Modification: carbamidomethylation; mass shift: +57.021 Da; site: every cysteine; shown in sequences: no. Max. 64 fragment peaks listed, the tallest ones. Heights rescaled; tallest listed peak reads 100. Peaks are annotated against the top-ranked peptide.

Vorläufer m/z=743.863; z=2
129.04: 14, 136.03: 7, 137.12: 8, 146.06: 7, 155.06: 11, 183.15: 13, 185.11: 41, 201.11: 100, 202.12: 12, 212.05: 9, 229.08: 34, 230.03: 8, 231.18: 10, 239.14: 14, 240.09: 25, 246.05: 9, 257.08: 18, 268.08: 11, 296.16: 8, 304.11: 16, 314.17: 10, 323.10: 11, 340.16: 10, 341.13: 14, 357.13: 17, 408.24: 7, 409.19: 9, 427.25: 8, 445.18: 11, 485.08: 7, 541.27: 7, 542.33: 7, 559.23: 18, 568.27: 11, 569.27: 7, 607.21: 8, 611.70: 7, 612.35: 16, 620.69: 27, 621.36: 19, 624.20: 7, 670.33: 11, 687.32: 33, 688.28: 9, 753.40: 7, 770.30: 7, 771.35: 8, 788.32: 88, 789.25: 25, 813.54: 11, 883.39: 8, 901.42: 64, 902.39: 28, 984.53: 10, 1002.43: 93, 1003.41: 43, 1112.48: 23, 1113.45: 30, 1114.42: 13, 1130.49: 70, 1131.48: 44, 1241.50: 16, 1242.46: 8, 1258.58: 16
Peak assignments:
185.11 y1+
201.11 a2+
212.05 b2-NH3+
229.08 b2+
296.16 y2-H2O+
314.17 y2+
340.16 b3-NH3+
357.13 b3+
427.25 y3-H2O+
445.18 y3+
485.08 b4+
541.27 y4-H2O+
559.23 y4+
568.27 b5-H2O+
670.33 y5-NH3+
687.32 y5+
688.28 y5+ M+1
770.30 y6-H2O+
771.35 y6-NH3+
788.32 y6+
789.25 y6+ M+1
883.39 y7-H2O+
901.42 y7+
902.39 y7+ M+1
984.53 y8-H2O+
1002.43 y8+
1003.41 y8+ M+1
1112.48 y9-H2O+
1113.45 y9-NH3+
1114.42 y9-NH3+ M+1
1130.49 y9+
1131.48 y9+ M+1
1258.58 y10+
Proposed peptide: DIQQTLTQNMER(+10) - near certain
Modified residues: a heavy SILAC label on R12
Chemical formula: C53[13C]6H101N15[15N]4O23S
Monoisotopic mass: 1485.7121 Da
Share of listed intensity explained: 71%
Backbone bonds with an ion: 10 of 11
Protein: Exportin-5 (XPO5, Q9HAV4)
Protein positions: 177-188
Measured neutral mass: 1485.711 Da
Order not shown by the fragments: D1-I2

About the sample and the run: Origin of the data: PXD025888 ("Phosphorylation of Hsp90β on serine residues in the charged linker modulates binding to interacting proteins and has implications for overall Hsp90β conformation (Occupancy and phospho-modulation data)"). The sample is from Homo sapiens. Mass spectrometer used: Orbitrap Fusion. Low-resolution MS/MS; allow 0.5 m/z on fragment masses.